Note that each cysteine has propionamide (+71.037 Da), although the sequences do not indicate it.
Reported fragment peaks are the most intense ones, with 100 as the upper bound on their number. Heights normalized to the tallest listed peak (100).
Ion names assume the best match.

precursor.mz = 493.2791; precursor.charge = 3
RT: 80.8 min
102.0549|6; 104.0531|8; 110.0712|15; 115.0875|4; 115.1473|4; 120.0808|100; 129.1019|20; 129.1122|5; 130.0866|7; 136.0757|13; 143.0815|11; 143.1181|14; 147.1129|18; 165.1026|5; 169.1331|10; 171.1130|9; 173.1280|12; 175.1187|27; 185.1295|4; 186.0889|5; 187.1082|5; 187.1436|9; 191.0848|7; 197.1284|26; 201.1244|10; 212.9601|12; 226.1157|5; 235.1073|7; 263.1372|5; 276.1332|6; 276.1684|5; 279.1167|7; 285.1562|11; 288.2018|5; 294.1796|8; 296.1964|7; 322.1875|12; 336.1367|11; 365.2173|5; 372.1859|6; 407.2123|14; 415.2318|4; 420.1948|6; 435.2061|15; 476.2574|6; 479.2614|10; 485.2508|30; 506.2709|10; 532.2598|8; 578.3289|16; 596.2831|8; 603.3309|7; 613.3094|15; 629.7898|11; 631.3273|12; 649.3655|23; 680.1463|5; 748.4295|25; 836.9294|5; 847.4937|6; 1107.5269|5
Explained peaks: 147.1129 y1, 294.1796 y2, 365.2173 y3, 479.2614 y4, 578.3289 y5, 649.3655 y6, 748.4295 y7, 847.4937 y8, 279.1167 b2, 336.1367 b3, 435.2061 b4, 532.2598 b5, 631.3273 b6, 129.1019 y1-H2O, 130.0866 y1-NH3, 276.1684 y2-H2O, 613.3094 b6-H2O, 407.2123 a4, 603.3309 a6, 143.1181 internal VA-CO, 169.1331 internal VP-CO, 171.1130 internal VA, 186.0889 internal NA, 197.1284 internal VP, 285.1562 internal AVN, 296.1964 internal VPV, 104.0531 immonium M, 120.0808 immonium F
Top hit: MFGVPVVVAVNAFK
Assignment confidence: confident, 99%
Not ruled out: none
Chemical formula: C71H112N16O16S; Precursor mass error: -0.6 ppm; Observed mass: 1476.815 Da; Stretches of unproven order: M1-F2

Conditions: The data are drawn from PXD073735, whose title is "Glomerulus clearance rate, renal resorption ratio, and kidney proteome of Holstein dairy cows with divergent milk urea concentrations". Sample organism: Bos taurus. Conditions of this sample: strain: German Holstein; material: kidney cortex and medulla; medium: total mixed ration, 15% crude protein. Protein cleavage by trypsin. The measurements were made on Q Exactive HF.